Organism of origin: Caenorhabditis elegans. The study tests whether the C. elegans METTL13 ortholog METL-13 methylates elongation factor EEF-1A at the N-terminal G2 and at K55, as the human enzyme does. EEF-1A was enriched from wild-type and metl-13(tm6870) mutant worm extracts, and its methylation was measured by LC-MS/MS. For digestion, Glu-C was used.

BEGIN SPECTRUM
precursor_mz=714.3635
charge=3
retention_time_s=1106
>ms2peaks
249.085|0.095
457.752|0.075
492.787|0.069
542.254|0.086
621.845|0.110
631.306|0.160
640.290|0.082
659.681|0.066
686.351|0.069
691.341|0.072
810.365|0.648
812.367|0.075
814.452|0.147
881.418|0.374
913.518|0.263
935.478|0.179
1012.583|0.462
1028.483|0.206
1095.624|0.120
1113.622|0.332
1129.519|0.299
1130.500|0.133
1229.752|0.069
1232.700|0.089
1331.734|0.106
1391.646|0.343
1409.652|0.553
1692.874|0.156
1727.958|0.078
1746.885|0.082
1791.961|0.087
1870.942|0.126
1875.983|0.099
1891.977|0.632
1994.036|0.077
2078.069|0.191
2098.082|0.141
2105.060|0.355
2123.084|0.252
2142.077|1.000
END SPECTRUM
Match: unidentified
Precursor neutral mass: 2140.069 Da